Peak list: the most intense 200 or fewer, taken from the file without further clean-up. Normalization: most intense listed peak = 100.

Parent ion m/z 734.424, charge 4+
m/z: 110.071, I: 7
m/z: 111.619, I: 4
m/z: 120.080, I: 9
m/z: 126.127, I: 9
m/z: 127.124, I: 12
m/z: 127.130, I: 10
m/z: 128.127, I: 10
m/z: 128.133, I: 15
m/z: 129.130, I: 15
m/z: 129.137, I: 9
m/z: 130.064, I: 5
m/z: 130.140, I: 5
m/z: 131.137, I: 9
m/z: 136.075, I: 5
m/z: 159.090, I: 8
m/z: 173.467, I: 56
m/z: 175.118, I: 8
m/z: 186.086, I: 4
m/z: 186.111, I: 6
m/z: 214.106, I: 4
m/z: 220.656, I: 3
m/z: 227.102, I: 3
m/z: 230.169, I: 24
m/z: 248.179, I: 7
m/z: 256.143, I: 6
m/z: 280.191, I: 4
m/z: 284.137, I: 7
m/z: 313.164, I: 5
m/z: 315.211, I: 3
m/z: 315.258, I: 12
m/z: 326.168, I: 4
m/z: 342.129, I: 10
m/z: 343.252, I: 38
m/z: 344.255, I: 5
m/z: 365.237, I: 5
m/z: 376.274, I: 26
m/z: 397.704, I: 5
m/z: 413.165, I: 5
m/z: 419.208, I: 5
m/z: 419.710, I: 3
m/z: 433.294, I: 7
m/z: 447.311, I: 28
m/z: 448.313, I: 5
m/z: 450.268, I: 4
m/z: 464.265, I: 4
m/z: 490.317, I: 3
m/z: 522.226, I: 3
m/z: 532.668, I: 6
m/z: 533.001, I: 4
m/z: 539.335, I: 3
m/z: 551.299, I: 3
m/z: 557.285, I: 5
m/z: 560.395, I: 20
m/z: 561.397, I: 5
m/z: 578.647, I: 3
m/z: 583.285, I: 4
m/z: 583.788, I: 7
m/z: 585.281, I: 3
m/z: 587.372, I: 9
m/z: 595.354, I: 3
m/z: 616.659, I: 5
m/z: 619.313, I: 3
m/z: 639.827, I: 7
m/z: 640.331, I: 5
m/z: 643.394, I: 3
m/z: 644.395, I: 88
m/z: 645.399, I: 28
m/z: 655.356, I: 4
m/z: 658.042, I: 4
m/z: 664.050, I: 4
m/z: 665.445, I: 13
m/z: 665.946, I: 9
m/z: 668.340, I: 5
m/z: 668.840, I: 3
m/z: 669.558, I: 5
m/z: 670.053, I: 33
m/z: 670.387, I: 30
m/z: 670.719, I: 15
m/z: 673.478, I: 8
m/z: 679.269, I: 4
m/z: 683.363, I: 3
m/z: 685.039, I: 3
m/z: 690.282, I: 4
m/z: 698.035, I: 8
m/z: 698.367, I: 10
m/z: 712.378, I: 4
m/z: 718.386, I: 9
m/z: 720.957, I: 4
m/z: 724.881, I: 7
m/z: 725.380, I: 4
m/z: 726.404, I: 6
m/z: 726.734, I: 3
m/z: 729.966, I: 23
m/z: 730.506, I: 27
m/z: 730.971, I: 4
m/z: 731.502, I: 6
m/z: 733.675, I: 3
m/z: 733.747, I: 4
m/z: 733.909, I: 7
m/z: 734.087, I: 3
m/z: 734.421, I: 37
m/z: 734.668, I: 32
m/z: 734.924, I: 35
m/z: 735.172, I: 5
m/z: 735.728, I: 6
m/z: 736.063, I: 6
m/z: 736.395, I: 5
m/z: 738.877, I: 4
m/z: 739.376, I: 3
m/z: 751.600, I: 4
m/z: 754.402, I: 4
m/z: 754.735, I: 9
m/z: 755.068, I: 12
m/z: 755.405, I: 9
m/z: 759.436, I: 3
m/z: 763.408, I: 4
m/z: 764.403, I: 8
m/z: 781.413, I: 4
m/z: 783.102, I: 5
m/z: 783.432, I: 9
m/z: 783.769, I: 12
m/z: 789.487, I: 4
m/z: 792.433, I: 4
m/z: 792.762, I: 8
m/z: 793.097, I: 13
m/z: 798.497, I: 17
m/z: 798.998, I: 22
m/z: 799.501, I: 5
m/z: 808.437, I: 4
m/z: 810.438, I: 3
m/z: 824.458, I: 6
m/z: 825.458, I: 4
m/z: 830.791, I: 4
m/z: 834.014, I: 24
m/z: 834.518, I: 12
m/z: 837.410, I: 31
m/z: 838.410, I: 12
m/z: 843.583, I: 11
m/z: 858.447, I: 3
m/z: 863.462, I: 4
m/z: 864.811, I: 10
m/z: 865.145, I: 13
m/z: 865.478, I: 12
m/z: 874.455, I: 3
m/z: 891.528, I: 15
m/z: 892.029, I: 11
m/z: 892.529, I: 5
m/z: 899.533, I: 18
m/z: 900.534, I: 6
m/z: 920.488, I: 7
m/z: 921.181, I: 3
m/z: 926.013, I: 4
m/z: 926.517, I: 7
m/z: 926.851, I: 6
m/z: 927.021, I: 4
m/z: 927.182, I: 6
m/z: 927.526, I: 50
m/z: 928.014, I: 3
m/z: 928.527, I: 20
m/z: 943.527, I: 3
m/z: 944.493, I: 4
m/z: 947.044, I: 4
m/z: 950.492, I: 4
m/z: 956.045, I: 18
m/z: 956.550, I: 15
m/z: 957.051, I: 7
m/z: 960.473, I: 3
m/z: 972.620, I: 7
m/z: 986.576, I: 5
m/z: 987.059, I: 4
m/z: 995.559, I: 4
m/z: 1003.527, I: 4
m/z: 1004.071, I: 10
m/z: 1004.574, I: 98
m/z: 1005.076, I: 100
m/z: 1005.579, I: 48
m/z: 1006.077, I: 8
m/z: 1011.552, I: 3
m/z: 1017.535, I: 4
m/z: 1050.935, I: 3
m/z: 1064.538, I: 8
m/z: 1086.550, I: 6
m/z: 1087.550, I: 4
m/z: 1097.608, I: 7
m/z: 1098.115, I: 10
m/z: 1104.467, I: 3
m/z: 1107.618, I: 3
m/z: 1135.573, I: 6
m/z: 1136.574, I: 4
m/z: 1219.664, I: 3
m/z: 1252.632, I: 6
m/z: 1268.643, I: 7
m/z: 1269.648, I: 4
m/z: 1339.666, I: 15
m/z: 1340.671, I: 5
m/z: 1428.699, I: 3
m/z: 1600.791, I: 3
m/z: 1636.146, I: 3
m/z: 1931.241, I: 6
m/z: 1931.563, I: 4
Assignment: [TMT6plex]-IPFGPWPEDAHEK[TMT6plex]ELGLLAK[TMT6plex]
Probability: 0.99
Chemical formula: C130[13C]12H219N28[15N]3O35
Theoretical neutral mass: 2933.6624 Da
Bond coverage: 18 of 19
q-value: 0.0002
From protein: Methyltransferase-like protein (CTHT_0072220, G0SFV0)
Observed mass: 2933.667 Da
Stretches of unproven order: P2-F3
Annotated peaks:
376.274: y1
447.311: y2
560.395: y3
673.478: y4
730.506: y5
843.583: y6
972.620: y7
665.445: y8 2+
729.966: y9 2+
798.497: y10 2+
532.668: y10 3+
834.014: y11 2+
891.528: y12 2+
956.045: y13 2+
1004.574: y14 2+
670.053: y14 3+
1097.608: y15 2+
783.432: y17 3+
864.811: y19 3+
343.252: b1
587.372: b3
644.395: b4
927.526: b6
1268.643: b9
738.877: b11 2+
698.035: b14 3+
754.735: b16 3+
792.433: b17 3+
720.957: y9-H2O 2+
789.487: y10-H2O 2+
947.044: y13-H2O 2+
995.559: y14-H2O 2+
315.258: a1
899.533: a6
734.421: prec 4+
227.102: int(PE)
256.143: int(PW-CO)
284.137: int(PW)
342.129: int(PED)
413.165: int(PEDA)
585.281: int(PFGPW)
679.269: int(PEDAHE)
110.071: immonium H
120.080: immonium F
159.090: immonium W
230.169: tag ion
126.127: tag reporter
127.124: tag reporter
127.130: tag reporter
128.127: tag reporter
128.133: tag reporter
129.130: tag reporter
129.137: tag reporter
130.140: tag reporter
131.137: tag reporter
344.255: b1 13C
448.313: y2 13C
533.001: y10 3+ 13C
561.397: y3 13C
645.399: b4 13C
665.946: y8 2+ 13C
670.387: y14 3+ 13C
670.719: y14 3+ 13C2
698.367: b14 3+ 13C
734.668: prec 4+ 13C
734.924: prec 4+ 13C2
735.172: prec 4+ 13C3
739.376: b11 2+ 13C
755.068: b16 3+ 13C
755.405: b16 3+ 13C2
783.769: y17 3+ 13C
792.762: b17 3+ 13C
793.097: b17 3+ 13C2
798.998: y10 2+ 13C
799.501: y10 2+ 13C2
834.518: y11 2+ 13C
865.145: y19 3+ 13C
865.478: y19 3+ 13C2
892.029: y12 2+ 13C
892.529: y12 2+ 13C2
900.534: a6 13C
928.527: b6 13C
956.550: y13 2+ 13C
957.051: y13 2+ 13C2
1005.076: y14 2+ 13C
1005.579: y14 2+ 13C2
1006.077: y14 2+ 13C3
1098.115: y15 2+ 13C
1269.648: b9 13C

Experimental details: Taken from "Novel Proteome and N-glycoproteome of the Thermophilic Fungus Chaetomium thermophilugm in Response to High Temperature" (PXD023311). Taxon: Thermochaetoides thermophila. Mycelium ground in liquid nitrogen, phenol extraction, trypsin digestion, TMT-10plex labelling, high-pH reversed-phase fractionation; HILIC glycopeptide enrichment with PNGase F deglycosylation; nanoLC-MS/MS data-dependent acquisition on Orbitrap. The sample: strain: CGMCC 3.17990; material: mycelium; medium: CCM medium; time: 3 days growth; temperature: 30, 50 and 55 °C mixed in one TMT set; fraction: 10. The protease used was trypsin. Precursors were fragmented using HCD; instrument: Q Exactive Plus.